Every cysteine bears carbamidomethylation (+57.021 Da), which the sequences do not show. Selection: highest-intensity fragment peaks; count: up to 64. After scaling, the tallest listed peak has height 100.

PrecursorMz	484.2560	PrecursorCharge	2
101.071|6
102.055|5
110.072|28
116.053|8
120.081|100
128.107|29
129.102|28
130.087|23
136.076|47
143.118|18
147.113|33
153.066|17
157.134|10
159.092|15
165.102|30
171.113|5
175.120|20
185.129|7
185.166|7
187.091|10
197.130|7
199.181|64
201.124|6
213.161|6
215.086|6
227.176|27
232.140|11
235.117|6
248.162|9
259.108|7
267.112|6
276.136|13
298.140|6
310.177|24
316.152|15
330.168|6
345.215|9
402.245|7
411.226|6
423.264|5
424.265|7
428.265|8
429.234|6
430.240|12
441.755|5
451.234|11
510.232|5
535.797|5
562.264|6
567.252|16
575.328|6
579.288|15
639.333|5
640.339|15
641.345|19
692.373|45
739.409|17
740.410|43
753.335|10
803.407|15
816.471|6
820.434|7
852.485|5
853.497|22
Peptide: FQLQFER
Conf.: confident, 99%
Mods: none
Calculated monoisotopic mass: 966.4923 Da
Precursor error: +5.3 ppm
Backbone bonds with an ion: 5 of 6
Measured neutral mass: 966.497 Da
Fragment assignments: y1+ (175.120), y3+ (451.234), y4+ (579.288), y5+ (692.373), y6+ (820.434), b2+ (276.136), y4-NH3+ (562.264), y6-NH3+ (803.407), b2-NH3+ (259.108), imm Q (101.071), imm E (102.055), imm F (120.081)

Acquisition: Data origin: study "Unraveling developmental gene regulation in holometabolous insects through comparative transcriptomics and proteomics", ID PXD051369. The sample material stems from Bombyx mori. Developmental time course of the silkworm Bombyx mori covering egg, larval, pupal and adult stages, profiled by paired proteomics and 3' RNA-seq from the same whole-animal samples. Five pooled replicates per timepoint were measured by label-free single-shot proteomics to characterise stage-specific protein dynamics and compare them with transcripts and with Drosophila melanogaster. The sample: material: whole animal; time: pupa, day 3 post-pupation; stage: pupa. Protein cleavage by trypsin. Instrument: Orbitrap Exploris 480 (fragmentation by HCD).